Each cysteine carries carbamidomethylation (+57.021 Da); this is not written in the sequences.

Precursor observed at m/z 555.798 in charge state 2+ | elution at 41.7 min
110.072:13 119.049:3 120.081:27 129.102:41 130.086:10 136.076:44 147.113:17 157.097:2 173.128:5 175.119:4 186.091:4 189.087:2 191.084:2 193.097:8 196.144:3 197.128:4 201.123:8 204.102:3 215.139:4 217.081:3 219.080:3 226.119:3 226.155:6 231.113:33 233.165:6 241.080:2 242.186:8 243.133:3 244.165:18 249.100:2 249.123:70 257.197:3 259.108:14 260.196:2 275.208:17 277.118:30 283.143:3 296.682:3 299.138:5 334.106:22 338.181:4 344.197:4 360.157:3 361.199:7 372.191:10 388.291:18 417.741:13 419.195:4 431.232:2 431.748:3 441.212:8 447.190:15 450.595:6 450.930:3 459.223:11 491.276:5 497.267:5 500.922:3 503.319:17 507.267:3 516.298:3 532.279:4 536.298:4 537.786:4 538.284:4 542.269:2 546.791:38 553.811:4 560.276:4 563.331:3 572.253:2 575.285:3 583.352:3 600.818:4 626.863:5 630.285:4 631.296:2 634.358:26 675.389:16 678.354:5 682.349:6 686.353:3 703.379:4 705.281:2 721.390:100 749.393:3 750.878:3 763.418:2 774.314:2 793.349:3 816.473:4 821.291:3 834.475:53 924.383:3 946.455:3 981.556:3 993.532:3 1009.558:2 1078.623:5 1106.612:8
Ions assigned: y1 (147.113) | y2 (275.208) | y3 (388.291) | y4 (503.319) | y5 (634.358) | y6 (721.390) | y6(2+) (361.199) | y7 (834.475) | y7(2+) (417.741) | y8(2+) (491.276) | b2 (277.118) | y1-18 (129.102) | y1-17 (130.086) | y2-18 (257.197) | y6-18 (703.379) | b2-18 (259.108) | b3-18 (372.191) | b4-18 (459.223) | a2 (249.123) | precursor-18(2+) (546.791) | int. LS-28 (173.128) | int. SM-28 (191.084) | int. LS (201.123) | int. SM (219.080) | int. LK (242.186) | int. SMD (334.106) | int. MDL (360.157) | int. LSMD (447.190) | imm(F) (120.081)
Leading candidate: EFLSMDLKK
Estimated probability: 99%
Runners-up: nothing close
PTMs: none; Formula: C50H83N11O15S; Calculated mass: 1109.5791 Da; Intensity explained: 62%; Protein's organism: Homo sapiens; Precursor neutral mass: 1109.581 Da

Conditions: The biological material was derived from Homo sapiens. Ion dissociation was performed by HCD.